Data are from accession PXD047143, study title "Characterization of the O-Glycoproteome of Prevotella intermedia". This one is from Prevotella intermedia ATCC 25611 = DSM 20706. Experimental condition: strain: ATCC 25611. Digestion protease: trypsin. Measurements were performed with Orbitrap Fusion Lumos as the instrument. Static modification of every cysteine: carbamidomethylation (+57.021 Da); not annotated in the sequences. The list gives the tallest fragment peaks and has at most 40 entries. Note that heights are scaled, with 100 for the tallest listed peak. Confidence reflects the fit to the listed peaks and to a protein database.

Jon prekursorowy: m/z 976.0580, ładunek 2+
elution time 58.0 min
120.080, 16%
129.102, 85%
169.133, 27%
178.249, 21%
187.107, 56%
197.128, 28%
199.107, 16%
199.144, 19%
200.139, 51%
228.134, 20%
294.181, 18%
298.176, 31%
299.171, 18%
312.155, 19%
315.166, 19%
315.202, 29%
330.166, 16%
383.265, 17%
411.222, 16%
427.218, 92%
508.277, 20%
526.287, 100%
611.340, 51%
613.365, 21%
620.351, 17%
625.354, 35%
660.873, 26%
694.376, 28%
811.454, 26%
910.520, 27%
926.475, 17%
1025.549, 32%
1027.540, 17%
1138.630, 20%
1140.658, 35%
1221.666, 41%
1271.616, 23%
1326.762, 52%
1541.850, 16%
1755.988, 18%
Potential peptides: {"VPTLDVSVVDLTVNLAKPA": "high"}
Chemical formula: C88H151N21O28; Calculated monoisotopic mass: 1950.1037 Da; Mass error: -1.2 ppm; Intensity explained: 71%; Backbone bonds with an ion: 11 of 18; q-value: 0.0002; Peptide ends: one end was not made by the enzyme; Residues the ladder does not order: V1-P2, L4-D5, S7-V8, T12-V13, N14-A16, P18-A19
Peak assignments:
120.080, 16% "?"
129.102, 85% "?"
169.133, 27% "a2"
178.249, 21% "?"
187.107, 56% "y2"
197.128, 28% "b2"
199.107, 16% "PT internal"
199.144, 19% "VV internal"
200.139, 51% "AK internal"
228.134, 20% "NL internal"
294.181, 18% "?"
298.176, 31% "b3"
299.171, 18% "NLA internal"
312.155, 19% "TLD-H2O internal"
315.166, 19% "TVN internal"
315.202, 29% "y3"
330.166, 16% "TLD internal"
383.265, 17% "?"
411.222, 16% "?"
427.218, 92% "PTLD internal"
508.277, 20% "b5-H2O"
526.287, 100% "b5"
611.340, 51% "?"
613.365, 21% "y6"
620.351, 17% "?"
625.354, 35% "b6"
660.873, 26% "?"
694.376, 28% "b7-H2O"
811.454, 26% "b8"
910.520, 27% "b9"
926.475, 17% "?"
1025.549, 32% "b10"
1027.540, 17% "?"
1138.630, 20% "b11"
1140.658, 35% "y11"
1221.666, 41% "b12-H2O"
1271.616, 23% "?"
1326.762, 52% "y13"
1541.850, 16% "?"
1755.988, 18% "?"